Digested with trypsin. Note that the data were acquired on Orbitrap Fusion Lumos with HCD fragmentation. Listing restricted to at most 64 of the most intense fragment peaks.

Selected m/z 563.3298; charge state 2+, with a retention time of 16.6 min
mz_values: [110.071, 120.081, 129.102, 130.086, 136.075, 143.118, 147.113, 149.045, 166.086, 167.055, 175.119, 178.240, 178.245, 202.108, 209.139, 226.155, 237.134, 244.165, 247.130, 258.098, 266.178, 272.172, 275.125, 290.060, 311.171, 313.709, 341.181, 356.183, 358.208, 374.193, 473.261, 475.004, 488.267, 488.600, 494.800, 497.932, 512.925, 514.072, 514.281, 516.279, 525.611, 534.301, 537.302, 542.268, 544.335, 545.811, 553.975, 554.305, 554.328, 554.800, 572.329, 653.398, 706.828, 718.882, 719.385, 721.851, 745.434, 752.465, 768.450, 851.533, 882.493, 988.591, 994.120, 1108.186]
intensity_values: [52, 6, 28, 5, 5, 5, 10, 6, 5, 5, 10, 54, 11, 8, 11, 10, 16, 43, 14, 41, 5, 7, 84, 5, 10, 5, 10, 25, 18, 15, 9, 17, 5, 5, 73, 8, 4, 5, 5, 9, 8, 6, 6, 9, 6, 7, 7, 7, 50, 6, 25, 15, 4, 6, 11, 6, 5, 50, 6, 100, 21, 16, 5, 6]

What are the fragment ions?
imm. H = 110.071, y1-H2O = 129.102, y1-NH3 = 130.086, y1 = 147.113, int HV-CO = 209.139, y2-H2O = 226.155, int HV = 237.134, y2 = 244.165, a2 = 247.130, b2 = 275.125, int PVN = 311.171, y3-NH3 = 341.181, b3-H2O = 356.183, y3 = 358.208, b3 = 374.193, b4 = 473.261, y9(2+) = 494.800, y5-NH3 = 537.302, a5 = 544.335, y5 = 554.328, b5 = 572.329, y6 = 653.398, y7 = 752.465, b7 = 768.450, y8 = 851.533, b8 = 882.493, y9 = 988.591

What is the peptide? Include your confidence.
#1 HHVVVPVNPK (confidence 0.99)